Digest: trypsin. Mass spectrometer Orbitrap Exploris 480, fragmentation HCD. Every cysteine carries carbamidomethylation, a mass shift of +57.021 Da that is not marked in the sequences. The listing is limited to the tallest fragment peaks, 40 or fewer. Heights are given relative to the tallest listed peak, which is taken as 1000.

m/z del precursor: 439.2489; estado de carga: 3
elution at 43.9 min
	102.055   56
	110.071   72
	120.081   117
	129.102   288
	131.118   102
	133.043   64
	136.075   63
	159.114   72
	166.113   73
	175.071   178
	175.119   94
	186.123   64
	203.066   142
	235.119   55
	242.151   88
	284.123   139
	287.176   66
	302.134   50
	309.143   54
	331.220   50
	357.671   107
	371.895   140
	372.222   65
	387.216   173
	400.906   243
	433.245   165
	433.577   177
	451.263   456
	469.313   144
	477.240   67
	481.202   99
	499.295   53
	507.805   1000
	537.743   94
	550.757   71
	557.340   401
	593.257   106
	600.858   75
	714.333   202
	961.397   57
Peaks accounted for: E immonium at 102.055 | y2(2+) at 166.113 | a2 at 175.071 | y1 at 175.119 | b2 at 203.066 | b3-H2O at 284.123 | y4(2+) at 287.176 | b3 at 302.134 | y2 at 331.220 | y9(3+) at 371.895 | y6(2+) at 387.216 | y10(3+) at 400.906 | prec-H2O(3+) at 433.245 | prec-NH3(3+) at 433.577 | y7(2+) at 451.263 | y8-NH3(2+) at 499.295 | y8(2+) at 507.805 | y9(2+) at 557.340 | y10(2+) at 600.858
Ranked matches:
* DSVLKAELERR: 0.99
PTMs: none
Calculated monoisotopic mass: 1314.7256 Da
Precursor mass error: -0.5 ppm
Bonds covered: 8 of 10
Precursor neutral mass: 1314.725 Da
Order taken from the database: A6-E7, L8-E9